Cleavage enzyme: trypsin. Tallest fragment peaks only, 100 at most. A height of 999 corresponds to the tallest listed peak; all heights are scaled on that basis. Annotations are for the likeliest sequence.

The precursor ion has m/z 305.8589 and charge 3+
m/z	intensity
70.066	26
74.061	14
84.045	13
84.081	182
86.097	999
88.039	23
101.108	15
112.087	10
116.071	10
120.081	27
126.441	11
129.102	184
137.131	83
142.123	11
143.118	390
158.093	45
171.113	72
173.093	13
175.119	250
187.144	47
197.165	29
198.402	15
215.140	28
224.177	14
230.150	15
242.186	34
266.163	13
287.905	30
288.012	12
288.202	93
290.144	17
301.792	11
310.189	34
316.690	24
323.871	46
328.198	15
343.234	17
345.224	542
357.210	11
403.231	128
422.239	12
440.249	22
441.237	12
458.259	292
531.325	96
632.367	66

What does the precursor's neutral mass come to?
With 1.00728 as the proton mass, (m/z − 1.00728) × 3 = 914.555 Da.

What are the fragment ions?
175.119 = y1 +R | 290.144 = y2 +D | 403.231 = y3 +L | 531.325 = y4 +K | 266.163 = y4++ | 632.367 = y5 +T | 316.690 = y5++ | 171.113 = b2 +GL | 158.093 = y1-NH3 | 143.118 = a2 | 187.144 = LT-CO internal | 215.140 = LT internal | 230.150 = TK internal | 242.186 = KL internal | 343.234 = LTK internal | 357.210 = KLD internal | 458.259 = TKLD internal | 74.061 = immonium T | 84.081 = immonium K-NH3 | 86.097 = immonium L/I | 88.039 = immonium D | 101.108 = immonium K | 112.087 = immonium R-NH3

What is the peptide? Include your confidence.
#1 GLLTKLDR, almost certain

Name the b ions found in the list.
b2.